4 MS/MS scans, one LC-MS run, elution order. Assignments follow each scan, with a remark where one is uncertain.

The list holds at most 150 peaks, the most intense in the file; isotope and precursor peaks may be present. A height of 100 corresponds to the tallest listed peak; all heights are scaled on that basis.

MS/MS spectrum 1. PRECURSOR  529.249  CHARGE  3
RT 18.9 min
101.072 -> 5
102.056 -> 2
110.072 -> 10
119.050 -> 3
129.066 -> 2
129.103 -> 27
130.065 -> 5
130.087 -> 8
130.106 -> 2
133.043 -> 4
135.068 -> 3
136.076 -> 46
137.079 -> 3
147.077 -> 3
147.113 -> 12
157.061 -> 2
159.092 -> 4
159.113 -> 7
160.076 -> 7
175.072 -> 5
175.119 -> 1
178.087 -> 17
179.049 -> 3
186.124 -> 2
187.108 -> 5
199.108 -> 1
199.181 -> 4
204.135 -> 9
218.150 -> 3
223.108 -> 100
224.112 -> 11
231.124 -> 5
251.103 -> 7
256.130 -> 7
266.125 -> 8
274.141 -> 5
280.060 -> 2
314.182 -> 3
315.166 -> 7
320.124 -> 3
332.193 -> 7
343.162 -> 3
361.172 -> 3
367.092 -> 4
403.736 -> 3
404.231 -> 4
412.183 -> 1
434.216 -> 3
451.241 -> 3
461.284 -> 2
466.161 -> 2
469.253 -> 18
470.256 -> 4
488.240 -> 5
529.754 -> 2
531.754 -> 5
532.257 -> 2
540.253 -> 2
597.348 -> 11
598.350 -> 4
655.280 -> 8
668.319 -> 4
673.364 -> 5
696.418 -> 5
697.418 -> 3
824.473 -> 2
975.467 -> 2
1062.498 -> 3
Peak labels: 101.07 = imm(Q), 110.07 = imm(H), 129.10 = y1-H2O, 130.09 = y1-NH3, 130.11 = y1-H2O 13C, 136.08 = imm(Y), 137.08 = imm(Y) 13C, 147.08 = internal-SS-CO, 147.11 = y1, 157.06 = internal-SS-H2O, 175.07 = internal-SS, 186.12 = y2-H2O, 187.11 = y2-NH3, 204.14 = y2, 223.11 = a2, 224.11 = a2 13C, 251.10 = b2, 256.13 = internal-SSV-H2O, 266.13 = internal-HQ, 274.14 = internal-SSV, 280.06 = internal-C[+47.9847]Q, 314.18 = y3-H2O, 315.17 = y3-NH3, 320.12 = b3-H2O, 332.19 = y3, 361.17 = internal-SSVS, 367.09 = internal-SC[+47.9847]Q, 404.23 = y7-NH3 2+, 451.24 = y4-H2O, 466.16 = internal-VSC[+47.9847]Q, 469.25 = y4, 470.26 = y4 13C, 488.24 = y8 2+, 531.75 = y9 2+, 532.26 = y9 2+ 13C, 597.35 = y5, 598.35 = y5 13C, 668.32 = y12 2+, 696.42 = y6, 697.42 = y6 13C, 824.47 = y7, 975.47 = y8, 1062.50 = y9
Sequence: SYSSVSC[+47.9847]QVKHQGK [90%]
PTMs: trioxidation on C7 | Stretches of unproven order: S1-Y2, S3-V5

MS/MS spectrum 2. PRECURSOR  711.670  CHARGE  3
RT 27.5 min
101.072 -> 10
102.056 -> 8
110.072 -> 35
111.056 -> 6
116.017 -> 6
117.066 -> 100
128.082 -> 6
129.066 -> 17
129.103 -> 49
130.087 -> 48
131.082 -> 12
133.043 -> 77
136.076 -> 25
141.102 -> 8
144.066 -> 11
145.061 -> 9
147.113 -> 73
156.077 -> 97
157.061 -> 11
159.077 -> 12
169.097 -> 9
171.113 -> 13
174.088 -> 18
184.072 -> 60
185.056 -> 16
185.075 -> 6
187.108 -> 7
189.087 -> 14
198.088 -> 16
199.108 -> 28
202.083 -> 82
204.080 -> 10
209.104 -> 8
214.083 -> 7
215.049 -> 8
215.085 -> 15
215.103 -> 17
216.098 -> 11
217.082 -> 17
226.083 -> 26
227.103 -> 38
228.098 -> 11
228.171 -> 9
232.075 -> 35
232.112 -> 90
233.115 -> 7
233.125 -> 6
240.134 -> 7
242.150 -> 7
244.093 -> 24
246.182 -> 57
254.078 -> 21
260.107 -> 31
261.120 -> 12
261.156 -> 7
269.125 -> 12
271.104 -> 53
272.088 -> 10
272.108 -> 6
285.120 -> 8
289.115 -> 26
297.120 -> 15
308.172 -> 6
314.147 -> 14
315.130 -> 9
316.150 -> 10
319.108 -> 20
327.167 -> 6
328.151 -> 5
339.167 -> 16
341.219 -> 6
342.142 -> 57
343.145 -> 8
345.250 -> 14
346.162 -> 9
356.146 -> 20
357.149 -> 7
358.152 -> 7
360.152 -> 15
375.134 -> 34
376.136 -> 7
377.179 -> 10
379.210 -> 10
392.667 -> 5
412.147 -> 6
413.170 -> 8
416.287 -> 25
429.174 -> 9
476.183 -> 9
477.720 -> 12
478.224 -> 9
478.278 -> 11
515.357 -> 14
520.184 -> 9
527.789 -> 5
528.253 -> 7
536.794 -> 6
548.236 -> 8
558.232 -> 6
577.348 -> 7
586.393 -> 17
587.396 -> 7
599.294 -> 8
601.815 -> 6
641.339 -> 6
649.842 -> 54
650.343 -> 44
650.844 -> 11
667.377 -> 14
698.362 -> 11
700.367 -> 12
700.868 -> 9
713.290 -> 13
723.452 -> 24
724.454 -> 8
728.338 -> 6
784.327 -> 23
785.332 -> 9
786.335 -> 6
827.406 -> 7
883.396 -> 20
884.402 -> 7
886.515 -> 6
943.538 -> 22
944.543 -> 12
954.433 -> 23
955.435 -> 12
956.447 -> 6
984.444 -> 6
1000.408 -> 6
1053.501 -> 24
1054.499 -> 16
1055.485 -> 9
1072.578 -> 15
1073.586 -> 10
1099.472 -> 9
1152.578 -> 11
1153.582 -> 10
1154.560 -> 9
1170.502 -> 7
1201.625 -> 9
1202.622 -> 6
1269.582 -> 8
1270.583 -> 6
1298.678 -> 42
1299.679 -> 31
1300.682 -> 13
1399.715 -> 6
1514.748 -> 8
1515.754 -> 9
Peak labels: 102.06 = imm(E), 110.07 = imm(H), 117.07 = a1, 129.10 = y1-H2O, 130.09 = y1-NH3, 131.08 = internal-SA-CO, 133.04 = imm(C(cam)), 136.08 = imm(Y), 145.06 = b1, 147.11 = y1, 159.08 = internal-SA, 171.11 = internal-AV, 174.09 = a2, 184.07 = b2-H2O, 185.08 = b2-H2O 13C, 187.11 = internal-VD-CO, 189.09 = internal-DT-CO, 198.09 = internal-GSA-H2O, 199.11 = internal-TP, 202.08 = b2, 204.08 = internal-AC[+57.0215]-CO, 209.10 = internal-HA, 215.10 = internal-VD, 216.10 = internal-GSA, 217.08 = internal-DT, 227.10 = internal-PE, 228.17 = y2-H2O, 232.08 = internal-AC[+57.0215], 232.11 = internal-C[+57.0215]V-CO, 233.12 = internal-C[+57.0215]V-CO 13C, 242.15 = internal-AVA, 246.18 = y2, 260.11 = internal-C[+57.0215]V, 261.12 = a3, 271.10 = b3-H2O, 272.11 = b3-H2O 13C, 289.12 = b3, 308.17 = internal-HAV, 316.15 = internal-VDT, 319.11 = internal-SAC[+57.0215], 328.15 = internal-TPE, 341.22 = internal-AVAV, 342.14 = b4-H2O, 343.15 = b4-H2O 13C, 345.25 = y3, 356.15 = internal-PEE, 357.15 = internal-PEE 13C, 358.15 = internal-GYH, 360.15 = b4, 375.13 = internal-C[+57.0215]VD, 376.14 = internal-C[+57.0215]VD 13C, 379.21 = internal-HAVA, 413.17 = internal-PEEG, 416.29 = y4, 476.18 = internal-C[+57.0215]VDT, 515.36 = y5, 520.18 = b5, 527.79 = y10-H2O 2+, 536.79 = y10 2+, 586.39 = y6, 587.40 = y6 13C, 649.84 = y12 2+, 650.34 = y12 2+ 13C, 650.84 = y12 2+ 13C2, 700.37 = y13 2+, 700.87 = y13 2+ 13C, 713.29 = internal-PEEGYH, 723.45 = y7, 724.45 = y7 13C, 886.52 = y8, 943.54 = y9, 944.54 = y9 13C, 1072.58 = y10, 1073.59 = y10 13C, 1201.63 = y11, 1202.62 = y11 13C, 1298.68 = y12, 1299.68 = y12 13C, 1300.68 = y12 13C2, 1399.72 = y13, 1514.75 = y14, 1515.75 = y14 13C
Sequence: [+57.0215]-SGSAC[+57.0215]VDTPEEGYHAVAVVK [90%]
PTMs: carbamidomethylation on the N-terminus and carbamidomethylation on C5 | Stretches of unproven order: none

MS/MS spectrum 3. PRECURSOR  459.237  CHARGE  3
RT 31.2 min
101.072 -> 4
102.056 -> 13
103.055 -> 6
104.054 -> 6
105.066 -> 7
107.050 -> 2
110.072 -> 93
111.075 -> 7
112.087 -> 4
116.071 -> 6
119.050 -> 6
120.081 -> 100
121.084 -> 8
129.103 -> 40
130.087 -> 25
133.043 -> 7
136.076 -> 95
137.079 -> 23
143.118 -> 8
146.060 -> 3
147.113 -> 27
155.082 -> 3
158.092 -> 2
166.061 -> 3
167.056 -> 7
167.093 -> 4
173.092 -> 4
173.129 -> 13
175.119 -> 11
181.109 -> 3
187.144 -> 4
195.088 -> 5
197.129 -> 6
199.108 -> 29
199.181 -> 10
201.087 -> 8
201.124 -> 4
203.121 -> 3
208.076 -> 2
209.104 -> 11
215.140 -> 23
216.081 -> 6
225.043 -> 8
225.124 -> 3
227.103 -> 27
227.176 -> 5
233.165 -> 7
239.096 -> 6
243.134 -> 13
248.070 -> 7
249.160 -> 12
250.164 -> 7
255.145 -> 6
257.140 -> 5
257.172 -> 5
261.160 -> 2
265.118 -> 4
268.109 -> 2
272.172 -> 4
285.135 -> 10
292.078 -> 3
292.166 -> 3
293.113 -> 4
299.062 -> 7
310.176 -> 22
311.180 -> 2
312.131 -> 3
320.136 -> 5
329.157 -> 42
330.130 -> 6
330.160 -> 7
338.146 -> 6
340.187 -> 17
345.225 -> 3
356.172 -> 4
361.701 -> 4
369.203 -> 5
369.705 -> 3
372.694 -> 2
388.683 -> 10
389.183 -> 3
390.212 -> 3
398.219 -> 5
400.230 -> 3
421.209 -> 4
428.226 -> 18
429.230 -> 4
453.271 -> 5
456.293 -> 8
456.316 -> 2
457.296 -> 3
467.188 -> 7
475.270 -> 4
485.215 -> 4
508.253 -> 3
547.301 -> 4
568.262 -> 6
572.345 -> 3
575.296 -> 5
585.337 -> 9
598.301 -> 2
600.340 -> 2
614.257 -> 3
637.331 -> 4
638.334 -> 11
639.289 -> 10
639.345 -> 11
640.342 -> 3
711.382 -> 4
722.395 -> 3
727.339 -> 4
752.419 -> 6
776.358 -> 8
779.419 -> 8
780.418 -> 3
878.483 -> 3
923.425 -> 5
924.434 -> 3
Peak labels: 102.06 = imm(E), 110.07 = imm(H), 111.08 = imm(H) 13C, 120.08 = imm(F), 121.08 = imm(F) 13C, 129.10 = y1-H2O, 130.09 = y1-NH3, 136.08 = imm(Y), 137.08 = imm(Y) 13C, 147.11 = y1, 173.09 = internal-AE-CO, 181.11 = internal-HA-CO, 199.11 = a2, 199.18 = internal-LL-CO, 201.09 = internal-AE, 209.10 = internal-HA, 215.14 = internal-EL-CO, 225.12 = internal-EL-H2O, 227.10 = b2, 227.18 = internal-LL, 233.17 = internal-LF-CO, 243.13 = internal-EL, 257.14 = internal-FH-CO, 261.16 = internal-LF, 265.12 = internal-EY-CO, 285.14 = internal-FH, 292.17 = y2-H2O, 293.11 = internal-EY, 310.18 = y2, 311.18 = y2 13C, 320.14 = internal-HAE-H2O, 330.13 = internal-AEE, 338.15 = internal-HAE, 340.19 = b3, 356.17 = internal-FHA, 369.20 = b6 2+, 369.71 = b6 2+ 13C, 388.68 = y6 2+, 389.18 = y6 2+ 13C, 398.22 = internal-LFH, 421.21 = y3-H2O, 453.27 = b4, 467.19 = internal-HAEE, 485.22 = internal-FHAE, 568.26 = y4, 572.35 = a5, 575.30 = y9 2+, 600.34 = b5, 776.36 = y6, 923.43 = y7, 924.43 = y7 13C
Sequence: PELLFHAEEYK [99%]
PTMs: none | Stretches of unproven order: P1-E2

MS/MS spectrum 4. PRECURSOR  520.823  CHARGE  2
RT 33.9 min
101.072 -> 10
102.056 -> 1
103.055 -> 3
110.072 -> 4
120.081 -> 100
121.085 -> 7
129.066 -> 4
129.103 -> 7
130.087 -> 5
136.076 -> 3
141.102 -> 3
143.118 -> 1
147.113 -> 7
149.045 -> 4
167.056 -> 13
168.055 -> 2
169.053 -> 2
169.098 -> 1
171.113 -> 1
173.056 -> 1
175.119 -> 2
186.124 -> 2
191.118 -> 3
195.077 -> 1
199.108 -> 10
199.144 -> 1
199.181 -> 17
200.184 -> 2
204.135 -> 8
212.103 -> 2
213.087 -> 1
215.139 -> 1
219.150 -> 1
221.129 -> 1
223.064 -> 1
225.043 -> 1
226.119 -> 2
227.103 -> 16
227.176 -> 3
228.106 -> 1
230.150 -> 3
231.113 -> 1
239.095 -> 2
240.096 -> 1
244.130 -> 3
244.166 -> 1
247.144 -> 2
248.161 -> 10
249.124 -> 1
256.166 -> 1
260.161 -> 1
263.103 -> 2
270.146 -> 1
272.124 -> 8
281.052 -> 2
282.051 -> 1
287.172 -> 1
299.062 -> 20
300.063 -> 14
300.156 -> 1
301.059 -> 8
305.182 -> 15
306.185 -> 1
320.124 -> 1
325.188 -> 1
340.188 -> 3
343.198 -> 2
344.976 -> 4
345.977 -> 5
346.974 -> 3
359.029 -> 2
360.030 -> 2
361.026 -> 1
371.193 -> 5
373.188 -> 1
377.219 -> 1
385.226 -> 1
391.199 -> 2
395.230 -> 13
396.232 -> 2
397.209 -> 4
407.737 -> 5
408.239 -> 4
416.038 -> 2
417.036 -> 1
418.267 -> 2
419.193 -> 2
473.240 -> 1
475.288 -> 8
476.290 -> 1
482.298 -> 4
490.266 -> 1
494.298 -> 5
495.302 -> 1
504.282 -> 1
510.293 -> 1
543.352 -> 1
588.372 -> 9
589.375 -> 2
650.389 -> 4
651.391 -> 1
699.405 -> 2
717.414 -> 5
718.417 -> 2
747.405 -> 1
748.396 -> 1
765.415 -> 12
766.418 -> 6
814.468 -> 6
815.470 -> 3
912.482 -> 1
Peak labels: nothing assigned
Sequence: unknown

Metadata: Sample species: Equus caballus. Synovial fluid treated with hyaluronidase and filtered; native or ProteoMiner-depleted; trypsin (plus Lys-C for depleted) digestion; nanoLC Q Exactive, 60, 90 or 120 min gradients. Protease: trypsin. The mass spectrometer used for acquisition was Q Exactive.